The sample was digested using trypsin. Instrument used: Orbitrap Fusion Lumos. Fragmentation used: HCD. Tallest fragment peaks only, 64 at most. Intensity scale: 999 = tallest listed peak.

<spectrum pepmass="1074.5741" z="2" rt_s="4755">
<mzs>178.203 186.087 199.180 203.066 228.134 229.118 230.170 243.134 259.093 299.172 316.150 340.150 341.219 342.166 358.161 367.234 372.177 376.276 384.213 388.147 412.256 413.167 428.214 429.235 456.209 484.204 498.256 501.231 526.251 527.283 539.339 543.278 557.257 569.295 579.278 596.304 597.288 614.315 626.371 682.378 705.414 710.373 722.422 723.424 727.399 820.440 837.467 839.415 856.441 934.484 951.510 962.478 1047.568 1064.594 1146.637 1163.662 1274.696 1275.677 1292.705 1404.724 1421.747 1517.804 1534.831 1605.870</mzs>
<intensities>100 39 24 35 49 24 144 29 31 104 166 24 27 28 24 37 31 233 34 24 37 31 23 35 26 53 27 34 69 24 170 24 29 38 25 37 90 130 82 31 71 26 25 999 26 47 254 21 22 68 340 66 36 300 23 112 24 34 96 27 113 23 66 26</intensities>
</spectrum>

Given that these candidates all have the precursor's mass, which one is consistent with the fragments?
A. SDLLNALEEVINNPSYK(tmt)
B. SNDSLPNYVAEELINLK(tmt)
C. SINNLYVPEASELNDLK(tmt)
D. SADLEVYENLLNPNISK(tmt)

It is A, SDLLNALEEVINNPSYK(tmt). How many b and y ions match? 19 for A, 1 for B, 2 for C and 1 for D.

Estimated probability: 0.99
Assignments:
723.424 y4
951.510 y6
1064.594 y7
837.467 y5
376.276 y1
539.339 y2
316.150 b3
230.170 tag ion
614.315 b6
1421.747 y10
1163.662 y8
299.172 internal LNA
1292.705 y9
597.288 b6-NH3
626.371 y3
705.414 y4-H2O
526.251 b5-NH3
934.484 y6-NH3
1534.831 y11
228.134 internal LN
820.440 y5-NH3
186.087 internal NA
412.256 internal LLNA
596.304 b6-H2O
1047.568 y7-NH3
429.235 b4
203.066 b2
1275.677 y9-NH3
259.093 internal EE
372.177 internal LEE
243.134 internal LE
341.219 internal LLN
1404.724 y10-NH3
710.373 b7-NH3
727.399 b7
1605.870 y12
229.118 internal DL
340.150 internal EEV-H2O
1274.696 y9-H2O
358.161 internal EEV
543.278 b5
1517.804 y11-NH3
428.214 internal NALE
1146.637 y8-NH3
856.441 b8
839.415 b8-NH3